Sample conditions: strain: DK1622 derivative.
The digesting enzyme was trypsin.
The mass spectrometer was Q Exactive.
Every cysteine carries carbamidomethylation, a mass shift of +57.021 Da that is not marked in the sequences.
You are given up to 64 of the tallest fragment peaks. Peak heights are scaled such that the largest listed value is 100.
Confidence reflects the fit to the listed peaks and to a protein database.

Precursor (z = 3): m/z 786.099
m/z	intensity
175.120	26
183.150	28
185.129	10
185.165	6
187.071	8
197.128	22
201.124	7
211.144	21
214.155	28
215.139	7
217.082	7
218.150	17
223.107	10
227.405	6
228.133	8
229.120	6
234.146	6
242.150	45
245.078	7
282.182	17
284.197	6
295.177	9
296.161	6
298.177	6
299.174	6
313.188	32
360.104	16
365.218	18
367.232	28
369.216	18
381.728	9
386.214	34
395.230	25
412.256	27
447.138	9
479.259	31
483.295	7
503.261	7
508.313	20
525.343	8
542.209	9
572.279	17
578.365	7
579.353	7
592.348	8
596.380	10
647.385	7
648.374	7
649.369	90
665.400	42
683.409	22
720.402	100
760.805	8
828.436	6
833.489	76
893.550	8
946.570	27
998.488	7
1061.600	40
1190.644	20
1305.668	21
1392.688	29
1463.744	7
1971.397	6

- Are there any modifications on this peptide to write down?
  Yes. Modification(s): deamidation on N12.

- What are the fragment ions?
  218.150 is y2 | 365.218 is y3 | 479.259 is y4 | 592.348 is y5 | 649.369 is y6 | 720.402 is y7 | 833.489 is y8 | 946.570 is y9 | 1061.600 is y10 | 1190.644 is y11 | 1305.668 is y12 | 1392.688 is y13 | 1463.744 is y14 | 242.150 is b2 | 313.188 is b3 | 412.256 is b4 | 525.343 is b5 | 596.380 is b6 | 683.409 is b7 | 893.550 is b9 | 201.124 is y2-NH3 | 828.436 is y16-H2O²⁺ | 295.177 is b3-H2O | 296.161 is b3-NH3 | 395.230 is b4-NH3 | 508.313 is b5-NH3 | 578.365 is b6-H2O | 579.353 is b6-NH3 | 665.400 is b7-H2O | 214.155 is a2 | 183.150 is int. PL-CO | 185.129 is int. LA | 211.144 is int. PL | 217.082 is int. N[+0.9840]E-CO | 228.133 is int. LN | 229.120 is int. DL | 245.078 is int. N[+0.9840]E | 282.182 is int. PLA | 284.197 is int. LAV | 298.177 is int. SPL | 360.104 is int. N[+0.9840]ED | 369.216 is int. LASP | 447.138 is int. SN[+0.9840]ED

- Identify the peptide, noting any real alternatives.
  QLAVLASPLASN[+0.9840]EDLLAGLNFAK [98%]

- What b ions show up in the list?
  b2, b3, b4, b5, b6, b7 and b9.

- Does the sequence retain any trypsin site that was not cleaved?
  No.

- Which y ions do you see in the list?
  y2, y3, y4, y5, y6, y7, y8, y9, y10, y11, y12, y13 and y14.